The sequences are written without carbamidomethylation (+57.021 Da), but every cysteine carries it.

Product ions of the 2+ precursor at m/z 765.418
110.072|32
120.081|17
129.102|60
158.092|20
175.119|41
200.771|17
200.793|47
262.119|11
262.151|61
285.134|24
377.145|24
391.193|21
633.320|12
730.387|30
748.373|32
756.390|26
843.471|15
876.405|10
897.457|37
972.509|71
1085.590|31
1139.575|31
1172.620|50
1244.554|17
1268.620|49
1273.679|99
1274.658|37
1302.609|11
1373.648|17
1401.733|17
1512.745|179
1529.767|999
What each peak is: 175.12 (y1); 730.39 (y6); 843.47 (y7); 972.51 (y8); 1085.59 (y9); 1172.62 (y10); 1273.68 (y11); 1401.73 (y12); 158.09 (y1-NH3)
Proposed sequence: KQTSIEIEQLNAR (0.99)
PTMs: none | Monoisotopic mass: 1528.8209 Da | Precursor neutral mass: 1528.821 Da | Order not fixed by the main ion series: E8-A12
Probably co-isolated: RANALQNELEESR (2+), giving 262.15 (y2); 391.19 (y3); 633.32 (y5); 876.41 (y7); 897.46 (b8); 1139.58 (b10); 1268.62 (b11)

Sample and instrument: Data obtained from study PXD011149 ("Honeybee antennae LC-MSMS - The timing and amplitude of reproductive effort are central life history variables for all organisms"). The sample originates from Apis mellifera. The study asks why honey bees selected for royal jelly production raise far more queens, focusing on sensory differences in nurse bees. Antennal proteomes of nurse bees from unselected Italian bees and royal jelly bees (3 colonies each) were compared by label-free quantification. Digested with trypsin. MS used: Q Exactive.